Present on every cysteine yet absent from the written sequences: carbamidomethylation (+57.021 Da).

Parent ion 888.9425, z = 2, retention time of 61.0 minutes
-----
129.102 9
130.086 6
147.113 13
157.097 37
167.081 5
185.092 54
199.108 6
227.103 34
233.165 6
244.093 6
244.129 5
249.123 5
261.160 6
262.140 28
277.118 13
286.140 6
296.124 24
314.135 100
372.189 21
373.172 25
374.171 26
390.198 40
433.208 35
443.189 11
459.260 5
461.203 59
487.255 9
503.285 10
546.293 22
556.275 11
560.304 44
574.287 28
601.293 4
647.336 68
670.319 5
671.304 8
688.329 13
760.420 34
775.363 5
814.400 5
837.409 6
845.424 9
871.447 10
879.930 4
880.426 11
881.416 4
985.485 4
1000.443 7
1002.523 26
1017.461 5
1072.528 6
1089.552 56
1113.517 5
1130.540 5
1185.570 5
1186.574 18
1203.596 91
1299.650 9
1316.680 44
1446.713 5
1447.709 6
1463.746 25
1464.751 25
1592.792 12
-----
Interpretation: SPEFLNSNQLSGIQDK
Estimated probability: 0.99
Modifications: none; Formula: C76H121N21O28; Precursor error: +0.8 ppm; Protein: Uncharacterized protein ycf54 (ycf54, D1J778); Residues: 102-117; Organism: Ectocarpus siliculosus
Fragment assignments: y1-H2O (129.102); y1-NH3 (130.086); y1 (147.113); a2 (157.097); b2-H2O (167.081); b2 (185.092); PE-CO internal (199.108); PE internal (227.103); FL-CO internal (233.165); QD internal (244.093); y2-H2O (244.129); EF-CO internal (249.123); FL internal (261.160); y2 (262.140); EF internal (277.118); a3 (286.140); b3-H2O (296.124); b3 (314.135); y3-H2O (372.189); y3-NH3 (373.172); PEF internal (374.171); y3 (390.198); a4 (433.208); b4-H2O (443.189); b4 (461.203); PEFL internal (487.255); y4 (503.285); a5 (546.293); b5-H2O (556.275); y5 (560.304); b5 (574.287); y6 (647.336); b6-H2O (670.319); b6-NH3 (671.304); b6 (688.329); y7 (760.420); b7 (775.363); y15²⁺ (845.424); y8-NH3 (871.447); precursor-H2O²⁺ (879.930); precursor-NH3²⁺ (880.426); b9-NH3 (1000.443); y9 (1002.523); b9 (1017.461); y10-NH3 (1072.528); y10 (1089.552); b10-NH3 (1113.517); b10 (1130.540); y11-NH3 (1186.574); y11 (1203.596); y12-NH3 (1299.650); y12 (1316.680); y13-NH3 (1446.713); y13-NH3+i (1447.709); y13 (1463.746); y13+i (1464.751); y14 (1592.792)

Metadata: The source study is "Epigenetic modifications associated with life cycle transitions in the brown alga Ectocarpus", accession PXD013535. Source species: Ectocarpus siliculosus. The sample: strain: Ec32; material: histones from isolated nuclei; extract: acid-extracted histones, SDS-PAGE gel band, protease digest. Enzyme used for proteolysis: trypsin. Instrument = Q Exactive HF-X; fragmentation = HCD.